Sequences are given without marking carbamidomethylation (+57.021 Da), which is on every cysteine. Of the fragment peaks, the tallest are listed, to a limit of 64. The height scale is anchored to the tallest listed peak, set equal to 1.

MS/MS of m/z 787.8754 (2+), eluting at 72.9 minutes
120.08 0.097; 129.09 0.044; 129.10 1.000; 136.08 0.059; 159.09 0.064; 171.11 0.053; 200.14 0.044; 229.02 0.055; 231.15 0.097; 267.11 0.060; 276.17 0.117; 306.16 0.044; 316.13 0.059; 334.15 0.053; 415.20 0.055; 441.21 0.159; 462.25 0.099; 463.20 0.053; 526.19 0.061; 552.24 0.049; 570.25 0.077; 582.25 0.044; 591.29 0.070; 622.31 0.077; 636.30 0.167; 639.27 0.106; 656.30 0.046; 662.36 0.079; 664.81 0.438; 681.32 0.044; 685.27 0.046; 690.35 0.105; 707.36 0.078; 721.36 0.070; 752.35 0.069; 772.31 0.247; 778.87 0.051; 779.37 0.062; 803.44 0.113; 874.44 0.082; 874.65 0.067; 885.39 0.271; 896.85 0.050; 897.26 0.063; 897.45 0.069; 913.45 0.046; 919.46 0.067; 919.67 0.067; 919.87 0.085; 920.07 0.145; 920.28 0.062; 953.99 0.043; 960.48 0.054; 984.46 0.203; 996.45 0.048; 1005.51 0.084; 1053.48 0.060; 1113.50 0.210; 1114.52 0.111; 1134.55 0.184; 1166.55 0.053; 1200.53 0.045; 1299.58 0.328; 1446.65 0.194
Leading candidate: KFWEVISDEHGID [high]
PTMs: none
Theoretical neutral mass: 1573.7413 Da
Precursor mass error: -3.2 ppm
Intensity explained: 57%
Bonds covered: 12 of 12
Precursor neutral mass: 1573.736 Da
Order taken from the database: none
Labelled peaks: 120.08 F immonium | 159.09 W immonium | 171.11 int(GI) | 267.11 int(EH) | 276.17 b2 | 306.16 int(FW-CO) | 316.13 int(WE) | 334.15 int(FW) | 415.20 int(WEV) | 441.21 y4 | 462.25 b3 | 463.20 int(FWE) | 552.24 y5-H2O | 570.25 y5 | 591.29 b4 | 636.30 b10 2+ | 656.30 b11-NH3 2+ | 662.36 a5 | 664.81 b11 2+ | 685.27 y6 | 690.35 b5 | 721.36 b12 2+ | 772.31 y7 | 778.87 precursor-H2O 2+ | 779.37 precursor-NH3 2+ | 803.44 b6 | 885.39 y8 | 984.46 y9 | 1005.51 b8 | 1113.50 y10 | 1134.55 b9 | 1299.58 y11 | 1446.65 y12

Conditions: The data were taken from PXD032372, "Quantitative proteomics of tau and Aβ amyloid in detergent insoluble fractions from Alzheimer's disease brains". Origin (species): Homo sapiens. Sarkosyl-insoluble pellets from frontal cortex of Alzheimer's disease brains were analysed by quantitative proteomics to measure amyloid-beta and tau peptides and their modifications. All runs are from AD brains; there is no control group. The sample: material: frontal cortex; clinical group: Alzheimer's disease. Proteolysis was carried out with Lys-N. Spectra from Orbitrap Eclipse, fragmentation method HCD.